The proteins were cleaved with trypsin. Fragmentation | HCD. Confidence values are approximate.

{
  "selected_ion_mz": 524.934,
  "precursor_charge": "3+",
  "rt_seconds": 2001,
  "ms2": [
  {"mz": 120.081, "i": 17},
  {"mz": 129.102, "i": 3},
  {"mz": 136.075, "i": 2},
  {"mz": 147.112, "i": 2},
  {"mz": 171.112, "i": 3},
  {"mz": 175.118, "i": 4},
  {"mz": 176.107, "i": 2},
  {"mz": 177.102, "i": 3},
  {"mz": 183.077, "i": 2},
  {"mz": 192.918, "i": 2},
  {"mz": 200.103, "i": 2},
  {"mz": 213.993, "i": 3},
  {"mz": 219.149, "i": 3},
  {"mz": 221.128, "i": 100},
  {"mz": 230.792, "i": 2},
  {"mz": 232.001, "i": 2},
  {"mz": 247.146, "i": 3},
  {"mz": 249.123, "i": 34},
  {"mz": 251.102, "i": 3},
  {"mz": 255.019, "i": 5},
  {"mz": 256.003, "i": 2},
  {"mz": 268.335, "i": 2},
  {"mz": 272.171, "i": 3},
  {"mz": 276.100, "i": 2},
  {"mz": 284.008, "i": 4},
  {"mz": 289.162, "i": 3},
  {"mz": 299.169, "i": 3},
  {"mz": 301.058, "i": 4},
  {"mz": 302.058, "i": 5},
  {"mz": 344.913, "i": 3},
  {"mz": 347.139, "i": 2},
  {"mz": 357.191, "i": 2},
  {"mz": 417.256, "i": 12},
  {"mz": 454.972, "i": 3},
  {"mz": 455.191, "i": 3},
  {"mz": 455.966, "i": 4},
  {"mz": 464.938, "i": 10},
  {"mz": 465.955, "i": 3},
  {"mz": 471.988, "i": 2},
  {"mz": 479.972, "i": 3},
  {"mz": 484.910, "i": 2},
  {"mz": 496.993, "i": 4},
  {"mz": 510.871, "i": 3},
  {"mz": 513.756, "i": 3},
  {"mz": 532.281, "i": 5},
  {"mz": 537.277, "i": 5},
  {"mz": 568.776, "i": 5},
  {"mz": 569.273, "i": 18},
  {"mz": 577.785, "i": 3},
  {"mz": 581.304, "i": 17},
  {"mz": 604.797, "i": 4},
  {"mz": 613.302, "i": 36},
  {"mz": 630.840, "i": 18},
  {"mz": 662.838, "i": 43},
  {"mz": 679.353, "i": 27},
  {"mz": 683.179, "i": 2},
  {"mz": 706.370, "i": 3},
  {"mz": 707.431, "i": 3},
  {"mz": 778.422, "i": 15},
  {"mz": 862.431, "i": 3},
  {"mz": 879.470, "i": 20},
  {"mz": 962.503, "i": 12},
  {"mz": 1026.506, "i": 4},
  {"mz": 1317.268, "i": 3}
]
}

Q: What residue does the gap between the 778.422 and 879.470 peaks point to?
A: For a gap of 101.048, the match is threonine (T), with residue mass 101.048.

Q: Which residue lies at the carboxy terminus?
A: The residue is arginine (R).

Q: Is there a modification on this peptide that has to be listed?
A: Yes, oxidation on M6.

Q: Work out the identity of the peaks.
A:
175.118 y1 +R
289.162 y2 +N
417.256 y3 +K
532.281 y4 +D
679.353 y5 +F
778.422 y6 +V
879.470 y7 +T
1026.506 y8 +M(+15.99)
513.756 y8^2+
577.785 y9^2+ +Q
613.302 y10^2+ +A
662.838 y11^2+ +V
249.123 b2 +TF
962.503 y8-CH4SO
568.776 y9-H2O^2+
569.273 y9-NH3^2+
581.304 y10-CH4SO^2+
604.797 y10-NH3^2+
630.840 y11-CH4SO^2+
221.128 a2
171.112 int. VA
200.103 int. AQ
219.149 int. FV-CO
247.146 int. FV
276.100 int. QM(+15.99)
299.169 int. VAQ
347.139 int. AQM(+15.99)
120.081 immonium F

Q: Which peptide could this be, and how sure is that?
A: TFVAQM(+15.99)TVFDKNR
Confidence in the match: 0.99